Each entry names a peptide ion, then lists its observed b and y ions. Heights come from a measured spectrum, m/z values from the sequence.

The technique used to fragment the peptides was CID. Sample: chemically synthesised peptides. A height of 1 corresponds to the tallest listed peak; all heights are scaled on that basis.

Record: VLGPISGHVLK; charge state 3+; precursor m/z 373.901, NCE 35
147.113 | 0.03 [y1]
213.160 | 0.10 [b2]
260.197 | 0.01 [y2]
320.692 | 0.15 [y6++]
359.265 | 1.00 [y3]
367.234 | 0.09 [b4]
381.219 | 0.02 [b8++]
454.272 | 0.83 [y9++]
480.318 | 0.08 [b5]
487.295 | 0.02 [b10++]
496.324 | 0.01 [y4]
510.814 | 0.11 [y10++]
640.378 | 0.03 [y6]

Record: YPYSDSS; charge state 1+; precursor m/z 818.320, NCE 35
261.123 | 0.16 [b2]
395.141 | 0.03 [y4]
424.187 | 0.39 [b3]
511.219 | 0.22 [b4]
558.204 | 0.12 [y5]
626.246 | 1.00 [b5]
655.257 | 0.55 [y6]
713.278 | 0.37 [b6]

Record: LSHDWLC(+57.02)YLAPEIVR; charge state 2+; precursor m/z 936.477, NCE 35
338.182 | 0.02 [b3]
387.271 | 0.05 [y3]
453.209 | 0.09 [b4]
516.314 | 0.01 [y4]
613.367 | 1.00 [y5]
639.289 | 0.15 [b5]
684.404 | 0.75 [y6]
710.376 | 0.01 [y11++]
752.373 | 0.32 [b6]
797.488 | 0.28 [y7]
836.419 | 0.79 [y13++]
879.935 | 0.11 [y14++]
912.403 | 0.17 [b7]
960.551 | 0.27 [y8]
1075.467 | 0.24 [b8]
1120.582 | 0.66 [y9]
1188.551 | 0.55 [b9]
1233.666 | 0.40 [y10]
1259.588 | 0.85 [b10]
1419.745 | 0.26 [y11]
1485.683 | 0.03 [b12]
1534.772 | 0.15 [y12]
1598.767 | 0.03 [b13]
1697.836 | 0.05 [b14]

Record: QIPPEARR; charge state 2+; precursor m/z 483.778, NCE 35
175.119 | 0.05 [y1]
242.150 | 0.04 [b2]
266.154 | 0.01 [y4++]
314.680 | 0.02 [y5++]
331.220 | 0.01 [y2]
363.206 | 1.00 [y6++]
396.722 | 0.02 [b7++]
402.257 | 0.08 [y3]
419.748 | 0.06 [y7++]
436.255 | 0.04 [b4]
565.298 | 0.02 [b5]
628.353 | 0.03 [y5]
725.405 | 0.22 [y6]
792.436 | 0.04 [b7]
838.489 | 0.03 [y7]

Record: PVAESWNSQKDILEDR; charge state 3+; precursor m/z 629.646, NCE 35
197.128 | 0.04 [b2]
268.166 | 0.03 [b3]
290.146 | 0.06 [y2]
397.208 | 0.03 [b4]
419.188 | 0.03 [y3]
484.240 | 0.01 [b5]
532.273 | 0.07 [y4]
552.288 | 0.03 [y9++]
609.310 | 0.04 [y10++]
621.791 | 0.03 [b11++]
645.357 | 0.06 [y5]
678.333 | 0.03 [b12++]
702.349 | 0.07 [y11++]
745.865 | 0.27 [y12++]
760.384 | 0.08 [y6]
799.396 | 0.03 [b14++]
810.387 | 0.21 [y13++]
845.905 | 1.00 [y14++]
856.910 | 0.04 [b15++]
888.479 | 0.03 [y7]
895.439 | 0.28 [y15++]

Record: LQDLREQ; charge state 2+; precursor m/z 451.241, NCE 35
147.076 | 0.01 [y1]
242.150 | 0.35 [b2]
276.119 | 0.02 [y2]
357.177 | 0.10 [b3]
378.206 | 0.01 [b6++]
394.698 | 0.11 [y6++]
432.220 | 0.07 [y3]
470.261 | 0.02 [b4]
545.304 | 0.12 [y4]
626.362 | 0.05 [b5]
660.331 | 1.00 [y5]
755.405 | 0.06 [b6]
788.390 | 0.03 [y6]

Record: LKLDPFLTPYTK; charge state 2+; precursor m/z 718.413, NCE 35
242.186 | 0.09 [b2]
248.160 | 0.02 [y2]
355.270 | 0.07 [b3]
357.713 | 0.05 [b6++]
411.224 | 0.01 [y3]
470.297 | 0.47 [b4]
483.768 | 0.01 [y8++]
508.277 | 0.22 [y4]
609.324 | 0.12 [y5]
661.871 | 0.12 [y11++]
827.503 | 0.08 [b7]
869.477 | 0.02 [y7]
928.550 | 0.15 [b8]
966.529 | 1.00 [y8]
1081.556 | 0.25 [y9]
1188.666 | 0.03 [b10]
1194.641 | 0.45 [y10]
1289.714 | 0.03 [b11]

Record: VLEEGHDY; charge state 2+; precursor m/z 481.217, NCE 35
182.081 | 0.05 [y1]
213.160 | 0.35 [b2]
297.108 | 0.03 [y2]
310.619 | 0.01 [y5++]
342.202 | 0.06 [b3]
375.140 | 0.03 [y6++]
390.680 | 0.05 [b7++]
431.682 | 0.06 [y7++]
434.167 | 0.01 [y3]
471.245 | 0.19 [b4]
491.188 | 0.07 [y4]
620.231 | 0.19 [y5]
665.325 | 0.02 [b6]
749.274 | 1.00 [y6]
780.352 | 0.04 [b7]
862.358 | 0.09 [y7]

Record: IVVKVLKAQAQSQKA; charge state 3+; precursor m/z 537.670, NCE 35
213.160 | 0.15 [b2]
218.150 | 0.05 [y2]
312.228 | 0.04 [b3]
326.741 | 0.05 [b6++]
380.701 | 0.01 [y7++]
416.220 | 0.04 [y8++]
426.307 | 0.02 [b8++]
433.241 | 0.06 [y4]
440.323 | 0.04 [b4]
480.267 | 0.09 [y9++]
490.337 | 0.06 [b9++]
525.855 | 0.14 [b10++]
561.299 | 0.04 [y5]
586.343 | 0.46 [y11++]
589.885 | 0.06 [b11++]
632.336 | 0.13 [y6]
633.401 | 0.08 [b12++]
650.391 | 0.29 [y12++]
652.476 | 0.13 [b6]
697.430 | 0.27 [b13++]
699.925 | 1.00 [y13++]
749.459 | 0.09 [y14++]
760.395 | 0.05 [y7]
761.477 | 0.07 [b14++]
780.571 | 0.04 [b7]
831.432 | 0.08 [y8]
851.608 | 0.01 [b8]
959.527 | 0.02 [y9]

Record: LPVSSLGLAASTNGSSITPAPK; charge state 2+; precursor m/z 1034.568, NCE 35
310.213 | 0.02 [b3]
315.203 | 0.02 [y3]
397.245 | 0.03 [b4]
412.255 | 0.37 [y4]
484.277 | 0.07 [b5]
513.303 | 0.54 [y5]
536.785 | 0.02 [y11++]
580.301 | 0.04 [y12++]
597.361 | 0.09 [b6]
626.387 | 0.12 [y6]
651.338 | 0.02 [y14++]
654.382 | 0.13 [b7]
707.880 | 0.04 [y15++]
713.419 | 0.18 [y7]
767.466 | 0.22 [b8]
792.933 | 0.02 [y17++]
800.451 | 0.09 [y8]
836.449 | 0.03 [y18++]
838.503 | 0.27 [b9]
857.473 | 0.27 [y9]
879.965 | 0.02 [y19++]
909.540 | 0.29 [b10]
929.499 | 0.02 [y20++]
971.516 | 0.34 [y10]
978.026 | 0.02 [y21++]
996.572 | 0.05 [b11]
1072.563 | 0.42 [y11]
1097.620 | 0.03 [b12]
1159.595 | 0.99 [y12]
1211.663 | 0.07 [b13]
1230.632 | 1.00 [y13]
1268.684 | 0.04 [b14]
1301.670 | 0.88 [y14]
1355.717 | 0.05 [b15]
1414.754 | 0.18 [y15]
1442.749 | 0.03 [b16]
1471.775 | 0.52 [y16]
1555.833 | 0.21 [b17]
1584.859 | 0.10 [y17]
1656.880 | 0.18 [b18]
1671.891 | 0.06 [y18]
1758.923 | 0.05 [y19]
1824.970 | 0.11 [b20]
1857.992 | 0.01 [y20]

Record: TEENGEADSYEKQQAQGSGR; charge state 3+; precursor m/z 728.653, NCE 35
231.098 | 0.05 [b2]
360.140 | 0.02 [b3]
376.194 | 0.05 [y4]
474.183 | 0.02 [b4]
480.254 | 0.05 [y9++]
504.252 | 0.05 [y5]
544.776 | 0.03 [y10++]
575.290 | 0.09 [y6]
626.307 | 0.04 [y11++]
660.247 | 0.02 [b6]
669.823 | 0.08 [y12++]
703.348 | 0.05 [y7]
762.856 | 0.15 [y14++]
805.334 | 0.04 [b14++]
827.377 | 0.08 [y15++]
831.407 | 0.04 [y8]
840.853 | 0.03 [b15++]
846.311 | 0.02 [b8]
855.888 | 0.26 [y16++]
904.882 | 0.06 [b16++]
912.909 | 0.39 [y17++]
959.502 | 0.03 [y9]
977.430 | 1.00 [y18++]
1041.952 | 0.02 [y19++]

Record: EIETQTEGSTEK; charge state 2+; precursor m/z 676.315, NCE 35
243.134 | 0.04 [b2]
276.155 | 0.02 [y2]
372.177 | 0.06 [b3]
377.203 | 0.12 [y3]
440.206 | 0.01 [y8++]
464.235 | 0.13 [y4]
473.224 | 0.06 [b4]
490.730 | 0.19 [y9++]
521.257 | 0.64 [y5]
555.251 | 0.18 [y10++]
601.283 | 0.10 [b5]
611.794 | 0.02 [y11++]
650.299 | 0.35 [y6]
702.330 | 0.04 [b6]
751.347 | 1.00 [y7]
831.373 | 0.06 [b7]
879.405 | 0.41 [y8]
888.395 | 0.03 [b8]
975.427 | 0.04 [b9]
980.453 | 0.58 [y9]
1109.496 | 0.38 [y10]
1205.517 | 0.03 [b11]

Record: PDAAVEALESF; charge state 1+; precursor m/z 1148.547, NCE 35
355.161 | 0.06 [b4]
454.230 | 0.08 [b5]
583.272 | 0.20 [b6]
654.309 | 0.38 [b7]
695.325 | 0.07 [y6]
767.393 | 0.51 [b8]
794.393 | 0.03 [y7]
865.430 | 0.01 [y8]
896.436 | 1.00 [b9]
936.467 | 0.04 [y9]
983.468 | 0.97 [b10]
1051.494 | 0.03 [y10]